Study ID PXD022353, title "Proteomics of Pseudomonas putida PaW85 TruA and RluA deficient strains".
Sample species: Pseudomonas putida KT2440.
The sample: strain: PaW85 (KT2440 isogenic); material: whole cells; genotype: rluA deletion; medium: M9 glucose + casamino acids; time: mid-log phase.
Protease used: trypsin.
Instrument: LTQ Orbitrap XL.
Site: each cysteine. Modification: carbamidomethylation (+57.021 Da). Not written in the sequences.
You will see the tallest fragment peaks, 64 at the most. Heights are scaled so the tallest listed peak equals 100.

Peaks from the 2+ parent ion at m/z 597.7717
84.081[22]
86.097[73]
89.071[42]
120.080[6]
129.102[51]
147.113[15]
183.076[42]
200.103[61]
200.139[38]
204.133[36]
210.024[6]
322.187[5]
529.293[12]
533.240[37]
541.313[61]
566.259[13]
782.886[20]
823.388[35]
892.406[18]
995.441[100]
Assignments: y2 +FR = 322.187, y4 +DE = 566.259, y7 +GSL = 823.388, y9 +GD = 995.441, b2 +AQ = 200.103, b2-NH3 = 183.076, immonium L/I = 86.097, immonium F = 120.080
Proposed peptides:
1) AQGDGSLDEFR (fairly high)
Chemical formula: C49H75N15O20 | Calculated mass: 1193.5313 Da | Precursor error: -2.0 ppm | Explained intensity: 48% | Bond coverage: 4 of 10